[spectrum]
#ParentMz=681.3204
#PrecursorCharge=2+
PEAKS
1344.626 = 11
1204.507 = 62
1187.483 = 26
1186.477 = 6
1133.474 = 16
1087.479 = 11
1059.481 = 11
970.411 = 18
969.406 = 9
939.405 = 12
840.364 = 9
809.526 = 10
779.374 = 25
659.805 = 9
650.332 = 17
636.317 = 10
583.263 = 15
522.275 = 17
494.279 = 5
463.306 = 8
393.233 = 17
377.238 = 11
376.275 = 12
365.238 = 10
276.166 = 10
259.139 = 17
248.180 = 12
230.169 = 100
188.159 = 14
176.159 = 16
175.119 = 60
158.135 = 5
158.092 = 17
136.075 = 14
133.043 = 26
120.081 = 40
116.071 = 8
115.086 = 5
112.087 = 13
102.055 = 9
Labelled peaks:
intact tag 230.169
y(1) 175.119
imm(F) 120.081
imm(C(cam)) 133.043
b(4) 779.374
b(1) 393.233
y(1)-NH3 158.092
b(3) 650.332
y(2)-NH3 259.139
b(2) 522.275
y(4) 583.263
imm(Y) 136.075
imm(R-NH3) 112.087
b(5) 939.405
a(1) 365.238
y(2) 276.166
y(7) 969.406
imm(E) 102.055
y(6) 840.364
a(2) 494.279
Ranking:
  [TMT6plex]-YEQEC[Carbamidomethyl]FTR (0.99)
PTMs: a TMT 6/10/11-plex tag on the N-terminus and carbamidomethylation on C5; Explained intensity: 61%; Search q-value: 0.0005; Protein: Xaa-Pro aminopeptidase 1 (NEMVEDRAFT_v1g173120, A7SQ75); Position in protein: 465-472; Order not shown by the fragments: none

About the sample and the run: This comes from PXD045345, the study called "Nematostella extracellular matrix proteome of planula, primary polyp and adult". Sample: Nematostella vectensis. Experimental condition: material: decellularized mesoglea (extracellular matrix). Cleavage enzyme: trypsin. The instrument used was Q Exactive.